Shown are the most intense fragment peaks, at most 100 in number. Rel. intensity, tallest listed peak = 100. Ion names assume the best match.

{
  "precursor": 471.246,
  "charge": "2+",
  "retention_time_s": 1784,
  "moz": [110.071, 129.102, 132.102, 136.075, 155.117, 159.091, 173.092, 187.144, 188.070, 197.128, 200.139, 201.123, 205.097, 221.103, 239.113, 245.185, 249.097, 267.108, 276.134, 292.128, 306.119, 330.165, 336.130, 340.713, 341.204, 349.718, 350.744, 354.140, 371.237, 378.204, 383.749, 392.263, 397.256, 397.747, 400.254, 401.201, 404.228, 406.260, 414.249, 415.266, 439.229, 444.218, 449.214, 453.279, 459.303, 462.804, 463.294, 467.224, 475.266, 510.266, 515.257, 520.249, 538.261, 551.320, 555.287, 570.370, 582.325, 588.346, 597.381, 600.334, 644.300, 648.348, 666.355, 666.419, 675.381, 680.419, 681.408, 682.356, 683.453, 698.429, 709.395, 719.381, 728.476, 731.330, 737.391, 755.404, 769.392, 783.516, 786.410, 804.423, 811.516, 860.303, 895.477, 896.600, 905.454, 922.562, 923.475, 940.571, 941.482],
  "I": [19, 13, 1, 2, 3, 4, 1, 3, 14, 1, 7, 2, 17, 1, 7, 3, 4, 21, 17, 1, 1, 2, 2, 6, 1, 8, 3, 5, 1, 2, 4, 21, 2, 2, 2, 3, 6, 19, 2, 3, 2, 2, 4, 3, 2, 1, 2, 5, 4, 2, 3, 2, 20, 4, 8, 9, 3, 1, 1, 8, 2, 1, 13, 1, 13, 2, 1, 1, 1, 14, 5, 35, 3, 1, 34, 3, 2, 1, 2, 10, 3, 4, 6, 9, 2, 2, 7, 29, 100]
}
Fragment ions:
205.10 → y1 +W
276.13 → y2 +A
404.23 → y3 +K
475.27 → y4 +A
588.35 → y5 +I
675.38 → y6 +S
804.42 → y7 +E
267.11 → b2 +HE
354.14 → b3 +S
467.22 → b4 +I
538.26 → b5 +A
666.36 → b6 +K
737.39 → b7 +A
786.41 → y7-H2O
249.10 → b2-H2O
336.13 → b3-H2O
449.21 → b4-H2O
520.25 → b5-H2O
648.35 → b6-H2O
719.38 → b7-H2O
239.11 → a2
439.23 → a4
510.27 → a5
709.40 → a7
941.48 → prec
330.17 → internal ESI
400.25 → internal SIAK
401.20 → internal ESIA
110.07 → Imm-H
159.09 → Imm-W
Best hit: HESIAKAW
Confidence: 0.99
Alternatives: n/a
PTMs: none
Elemental formula: C43H64N12O12
Monoisotopic mass: 940.4767 Da
Bond coverage: 7 of 7
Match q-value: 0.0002
Protein match: Protein broad-minded (TBC1D32, Q96NH3)
Position in protein: 636-643
Taxon: Homo sapiens
Measured neutral mass: 940.477 Da
Order not shown by the fragments: none

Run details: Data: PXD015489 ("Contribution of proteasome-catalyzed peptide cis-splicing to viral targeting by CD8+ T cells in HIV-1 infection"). Sample source (organism): Homo sapiens. The study asks whether proteasome-catalyzed peptide cis-splicing generates HLA class I-bound HIV-1 epitopes on infected cells. HLA-I peptides were immunoprecipitated from HIV-1-infected and uninfected human cell lines (C8166 T cells and CD4.221 single HLA allele transfectants) and sequenced de novo by LC-MS/MS to find spliced viral peptides. Experimental condition: strain: C8166; material: T cell line cells; treatment: HIV-1 IIIB infection; extract: HLA class I-bound peptides (W6/32 immunoprecipitation). These peptides were analyzed without prior protease digestion. Tandem mass spectra were obtained on Orbitrap Fusion Lumos.